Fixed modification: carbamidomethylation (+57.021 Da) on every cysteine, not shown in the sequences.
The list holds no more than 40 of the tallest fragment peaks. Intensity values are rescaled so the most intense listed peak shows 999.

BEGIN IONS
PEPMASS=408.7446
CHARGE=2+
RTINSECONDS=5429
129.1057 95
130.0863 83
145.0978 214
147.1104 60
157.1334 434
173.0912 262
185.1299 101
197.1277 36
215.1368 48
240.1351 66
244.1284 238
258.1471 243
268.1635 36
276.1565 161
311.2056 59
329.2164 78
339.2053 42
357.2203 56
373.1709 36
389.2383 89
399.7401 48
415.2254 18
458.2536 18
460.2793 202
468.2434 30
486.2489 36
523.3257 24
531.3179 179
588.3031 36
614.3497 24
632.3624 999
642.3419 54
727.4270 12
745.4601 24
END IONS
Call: AITAAIEK
Probability correct: 99%
Modified residues: none
Chemical formula: C36H65N9O12
Error: -0.8 ppm
Bonds covered: 7 of 7
Measured neutral mass: 815.475 Da
Stretches of unproven order: none
Labelled peaks:
* 632.3624 = y6+
* 157.1334 = a2+
* 173.0912 = internal TA
* 258.1471 = y2-H2O+
* 244.1284 = internal TAA
* 145.0978 = internal TA-CO
* 460.2793 = y4+
* 531.3179 = y5+
* 276.1565 = y2+
* 185.1299 = b2+
* 389.2383 = y3+
* 130.0863 = y1-NH3+
* 147.1104 = y1+
* 357.2203 = b4+
* 399.7401 = precursor-H2O++
* 339.2053 = b4-H2O+
* 268.1635 = b3-H2O+
* 614.3497 = y6-H2O+
* 523.3257 = b6-H2O+
* 745.4601 = y7+
* 727.4270 = y7-H2O+

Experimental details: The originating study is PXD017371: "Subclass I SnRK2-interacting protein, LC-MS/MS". Sample origin: Arabidopsis thaliana. Conditions of this sample: material: seedlings, GFP immunoprecipitate; extract: anti-GFP co-immunoprecipitation. The digestion used trypsin. Which instrument? TripleTOF 5600.